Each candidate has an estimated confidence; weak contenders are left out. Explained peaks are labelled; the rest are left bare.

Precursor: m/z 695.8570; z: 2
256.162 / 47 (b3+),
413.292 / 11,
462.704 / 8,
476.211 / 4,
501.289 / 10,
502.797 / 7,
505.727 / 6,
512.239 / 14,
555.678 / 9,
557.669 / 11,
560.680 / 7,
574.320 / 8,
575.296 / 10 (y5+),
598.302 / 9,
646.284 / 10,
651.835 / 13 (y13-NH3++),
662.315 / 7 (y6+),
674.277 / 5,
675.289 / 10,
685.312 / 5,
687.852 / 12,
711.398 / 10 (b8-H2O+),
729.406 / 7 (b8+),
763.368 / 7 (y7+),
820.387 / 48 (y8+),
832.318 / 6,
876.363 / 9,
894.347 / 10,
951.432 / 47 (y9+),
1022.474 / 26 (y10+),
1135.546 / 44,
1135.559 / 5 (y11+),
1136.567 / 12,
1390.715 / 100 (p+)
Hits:
1) ALAIAMGTSHGAYK	confident
Theoretical neutral mass: 1389.7075 Da | Mass error: -5.8 ppm | Share of listed intensity explained: 59% | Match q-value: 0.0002 | Protein: Fructose-1,6-bisphosphate aldolase (CCNA_03360, A0A0H3CBD8) | Residues: 189-202 | Termini: one end was not made by the enzyme

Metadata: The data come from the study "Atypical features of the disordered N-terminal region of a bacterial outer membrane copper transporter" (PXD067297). Source species: Caulobacter vibrioides NA1000. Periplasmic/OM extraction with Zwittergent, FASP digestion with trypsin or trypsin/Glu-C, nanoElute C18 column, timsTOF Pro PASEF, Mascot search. Conditions of this sample: strain: NA1000; medium: PYE. Enzyme: trypsin. The mass spectrometer was timsTOF Pro.